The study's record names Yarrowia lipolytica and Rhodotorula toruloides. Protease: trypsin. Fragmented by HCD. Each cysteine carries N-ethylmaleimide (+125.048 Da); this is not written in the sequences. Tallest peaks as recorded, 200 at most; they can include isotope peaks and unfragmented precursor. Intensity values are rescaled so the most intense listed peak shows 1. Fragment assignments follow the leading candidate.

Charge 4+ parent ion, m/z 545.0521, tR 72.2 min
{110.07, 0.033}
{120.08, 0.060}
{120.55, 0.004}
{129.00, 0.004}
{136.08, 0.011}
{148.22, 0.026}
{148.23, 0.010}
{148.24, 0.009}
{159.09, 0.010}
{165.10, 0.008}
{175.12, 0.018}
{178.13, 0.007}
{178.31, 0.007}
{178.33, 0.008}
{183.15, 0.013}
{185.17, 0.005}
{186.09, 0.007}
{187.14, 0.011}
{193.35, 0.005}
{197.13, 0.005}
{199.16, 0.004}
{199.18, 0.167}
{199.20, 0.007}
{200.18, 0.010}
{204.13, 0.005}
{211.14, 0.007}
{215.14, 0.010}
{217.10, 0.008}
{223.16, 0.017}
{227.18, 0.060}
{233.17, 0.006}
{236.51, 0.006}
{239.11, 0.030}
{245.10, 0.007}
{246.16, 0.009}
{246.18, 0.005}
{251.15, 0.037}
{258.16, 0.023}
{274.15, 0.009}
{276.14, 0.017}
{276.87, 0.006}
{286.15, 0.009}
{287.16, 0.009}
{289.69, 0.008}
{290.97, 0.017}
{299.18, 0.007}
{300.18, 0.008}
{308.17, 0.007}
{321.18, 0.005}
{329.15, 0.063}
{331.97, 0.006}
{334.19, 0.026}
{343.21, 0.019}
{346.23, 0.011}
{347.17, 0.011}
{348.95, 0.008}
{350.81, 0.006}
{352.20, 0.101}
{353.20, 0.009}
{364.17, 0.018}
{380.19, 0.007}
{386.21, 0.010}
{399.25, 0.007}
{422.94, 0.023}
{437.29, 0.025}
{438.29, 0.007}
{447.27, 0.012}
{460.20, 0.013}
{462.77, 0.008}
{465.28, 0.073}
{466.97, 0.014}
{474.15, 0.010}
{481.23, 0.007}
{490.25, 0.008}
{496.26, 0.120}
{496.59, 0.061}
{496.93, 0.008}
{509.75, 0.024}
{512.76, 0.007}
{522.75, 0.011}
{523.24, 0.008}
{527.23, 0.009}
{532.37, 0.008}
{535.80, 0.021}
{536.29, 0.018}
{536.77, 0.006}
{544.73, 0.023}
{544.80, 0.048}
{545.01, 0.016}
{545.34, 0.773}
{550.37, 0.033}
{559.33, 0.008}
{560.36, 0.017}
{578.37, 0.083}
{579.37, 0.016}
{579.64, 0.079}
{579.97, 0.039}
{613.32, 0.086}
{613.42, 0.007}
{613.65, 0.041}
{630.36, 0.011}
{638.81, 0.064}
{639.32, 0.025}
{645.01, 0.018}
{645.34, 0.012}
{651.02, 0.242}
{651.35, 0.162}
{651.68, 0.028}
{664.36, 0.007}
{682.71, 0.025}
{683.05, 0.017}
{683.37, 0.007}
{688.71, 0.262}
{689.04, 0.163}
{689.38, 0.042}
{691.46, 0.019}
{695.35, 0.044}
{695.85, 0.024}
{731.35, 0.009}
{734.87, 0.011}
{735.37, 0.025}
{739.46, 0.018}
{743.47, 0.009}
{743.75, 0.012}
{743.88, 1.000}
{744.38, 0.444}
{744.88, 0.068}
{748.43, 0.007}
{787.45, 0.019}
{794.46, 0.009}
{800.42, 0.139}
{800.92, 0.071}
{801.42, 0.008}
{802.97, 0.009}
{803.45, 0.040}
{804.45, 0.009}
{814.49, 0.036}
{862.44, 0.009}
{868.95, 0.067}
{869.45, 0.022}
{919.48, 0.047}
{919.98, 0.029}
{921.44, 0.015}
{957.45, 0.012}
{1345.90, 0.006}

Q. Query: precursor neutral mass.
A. 2176.179 Da, found by subtracting 1.00728 from the m/z and multiplying the difference by 4.

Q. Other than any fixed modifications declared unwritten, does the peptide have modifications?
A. The answer is no.

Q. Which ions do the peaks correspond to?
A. 175.12 y1 +R | 460.20 y3 +CG | 731.35 y6 +GTL | 957.45 y8 +PE | 638.81 y10^2+ +YR | 695.35 y11^2+ +L | 743.88 y12^2+ +P | 496.26 y12^3+ | 800.42 y13^2+ +I | 868.95 y14^2+ +H | 579.64 y14^3+ | 919.48 y15^2+ +T | 613.32 y15^3+ | 651.02 y16^3+ +L | 688.71 y17^3+ +L | 227.18 b2 +IL | 578.37 b5 +LTH | 289.69 b5^2+ | 691.46 b6 +I | 346.23 b6^2+ | 802.97 b14^2+ | 734.87 y12-H2O^2+ | 735.37 y12-NH3^2+ | 560.36 b5-H2O | 199.18 a2 | 550.37 a5 | 183.15 int(IP-CO) | 187.14 int(LT-CO) | 197.13 int(LT-H2O) | 211.14 int(IP) | 215.14 int(LT) | 223.16 int(HI-CO) | 239.11 int(TH) | 251.15 int(HI) | 334.19 int(LTH-H2O) | 352.20 int(LTH) | 465.28 int(LLTH) | 110.07 imm(H) | 136.08 imm(Y) | 200.18 a2 M+1 | 496.59 y12^3+ M+1 | 496.93 y12^3+ M+2 | 579.37 b5 M+1 | 579.97 y14^3+ M+1 | 613.65 y15^3+ M+1 | 639.32 y10^2+ M+1 | 651.35 y16^3+ M+1 | 651.68 y16^3+ M+2 | 689.04 y17^3+ M+1 | 689.38 y17^3+ M+2 | 695.85 y11^2+ M+1 | 744.38 y12^2+ M+1 | 744.88 y12^2+ M+2 | 800.92 y13^2+ M+1 | 869.45 y14^2+ M+1 | 919.98 y15^2+ M+1

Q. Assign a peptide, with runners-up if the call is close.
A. ILLTHIPLYRPEGTLCGR, confident, 99%

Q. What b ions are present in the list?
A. b2, b5, b6 and b14.

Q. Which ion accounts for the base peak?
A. m/z 743.88 represents y12^2+, namely the last 12 residues (PLYRPEGTLCGR), charge 2+.

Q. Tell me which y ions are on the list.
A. y1, y3, y6, y8, y10, y11, y12, y13, y14, y15, y16 and y17.